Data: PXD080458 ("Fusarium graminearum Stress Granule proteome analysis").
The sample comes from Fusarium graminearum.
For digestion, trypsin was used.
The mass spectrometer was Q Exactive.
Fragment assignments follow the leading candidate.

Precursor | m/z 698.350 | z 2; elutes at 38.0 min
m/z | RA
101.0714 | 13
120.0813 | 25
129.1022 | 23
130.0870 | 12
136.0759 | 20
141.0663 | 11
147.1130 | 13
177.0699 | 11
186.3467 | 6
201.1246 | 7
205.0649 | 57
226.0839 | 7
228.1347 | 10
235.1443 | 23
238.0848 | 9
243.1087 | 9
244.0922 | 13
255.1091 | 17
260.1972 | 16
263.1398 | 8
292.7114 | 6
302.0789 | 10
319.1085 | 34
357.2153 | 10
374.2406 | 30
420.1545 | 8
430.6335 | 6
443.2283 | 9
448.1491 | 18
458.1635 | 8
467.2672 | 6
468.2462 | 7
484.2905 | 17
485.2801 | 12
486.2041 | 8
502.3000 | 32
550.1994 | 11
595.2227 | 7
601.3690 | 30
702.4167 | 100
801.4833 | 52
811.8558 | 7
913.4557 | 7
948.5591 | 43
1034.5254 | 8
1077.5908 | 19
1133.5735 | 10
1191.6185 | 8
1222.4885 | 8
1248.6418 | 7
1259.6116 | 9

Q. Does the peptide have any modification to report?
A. Yes, the peptide bears oxidation on M1.

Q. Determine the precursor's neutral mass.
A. It is 1394.685 Da, since (m/z − 1.00728) × 2 gives that value.

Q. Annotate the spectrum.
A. 702.4167 [y6]; 205.0649 [b2]; 801.4833 [y7]; 948.5591 [y8]; 319.1085 [b3]; 502.3000 [y4]; 374.2406 [y3]; 601.3690 [y5]; 120.0813 [immonium F]; 129.1022 [y1-H2O]; 1077.5908 [y9]; 448.1491 [b4]; 484.2905 [y4-H2O]; 255.1091 [b3-CH4SO]; 260.1972 [y2]; 147.1130 [y1]; 101.0714 [immonium Q]; 244.0922 [int. NE]; 130.0870 [y1-NH3]; 177.0699 [a2]; 141.0663 [b2-CH4SO]; 302.0789 [b3-NH3]; 357.2153 [y3-NH3]; 228.1347 [int. VQ]; 443.2283 [int. TVQN]; 243.1087 [int. QN]; 420.1545 [a4]; 595.2227 [b5]; 226.0839 [int. NE-H2O]; 201.1246 [int. VT]

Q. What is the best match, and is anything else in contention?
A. M(ox)GNEFVTVQNLK [high]

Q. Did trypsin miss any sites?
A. None present.